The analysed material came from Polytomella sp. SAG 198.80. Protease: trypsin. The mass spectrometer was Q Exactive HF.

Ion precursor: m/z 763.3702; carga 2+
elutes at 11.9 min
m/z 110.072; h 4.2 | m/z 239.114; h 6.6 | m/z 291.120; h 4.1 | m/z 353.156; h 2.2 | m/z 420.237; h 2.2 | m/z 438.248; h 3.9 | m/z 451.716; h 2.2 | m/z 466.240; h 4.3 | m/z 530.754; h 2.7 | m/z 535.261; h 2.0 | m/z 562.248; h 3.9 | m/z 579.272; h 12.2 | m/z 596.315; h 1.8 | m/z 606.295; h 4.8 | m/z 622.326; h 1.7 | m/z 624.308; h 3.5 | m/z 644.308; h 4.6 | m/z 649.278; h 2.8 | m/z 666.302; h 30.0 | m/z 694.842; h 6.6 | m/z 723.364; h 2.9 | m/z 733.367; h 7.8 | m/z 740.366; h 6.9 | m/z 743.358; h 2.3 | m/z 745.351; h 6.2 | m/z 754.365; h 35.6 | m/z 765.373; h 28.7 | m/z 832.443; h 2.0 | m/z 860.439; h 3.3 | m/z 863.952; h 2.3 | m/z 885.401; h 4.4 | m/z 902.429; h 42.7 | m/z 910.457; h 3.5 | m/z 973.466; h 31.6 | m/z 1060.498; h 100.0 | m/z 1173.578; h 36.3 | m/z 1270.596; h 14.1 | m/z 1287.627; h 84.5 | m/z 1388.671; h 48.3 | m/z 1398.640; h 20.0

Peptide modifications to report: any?
Yes, carbamidomethylation on C11.

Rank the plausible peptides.
HTNISAHVSPC[Carbamidomethyl]FR, probability 99%

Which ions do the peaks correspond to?
110.072 imm. H, 239.114 b2, 353.156 b3, 438.248 a4, 451.716 y7++, 466.240 b4, 530.754 y9++, 535.261 b5-H2O, 562.248 y4-NH3, 579.272 y4, 596.315 a6, 606.295 b6-H2O, 624.308 b6, 644.308 y11++, 649.278 y5-NH3, 666.302 y5, 694.842 y12++, 743.358 b7-H2O, 754.365 parent-H2O++, 765.373 y6, 832.443 a8, 860.439 b8, 885.401 y7-NH3, 902.429 y7, 973.466 y8, 1060.498 y9, 1173.578 y10, 1270.596 y11-NH3, 1287.627 y11, 1388.671 y12

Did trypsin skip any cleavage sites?
Zero.

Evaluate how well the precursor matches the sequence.
By calculation the m/z is 763.3701, which means an error of +0.2 ppm.

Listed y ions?
y4, y5, y6, y7, y8, y9, y10, y11 and y12.

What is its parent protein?
Small ribosomal subunit protein uS17 N-terminal domain-containing protein (PPAR00522_LOCUS7061, A0A7S0UW42, Polytomella parva), residues 104 to 116.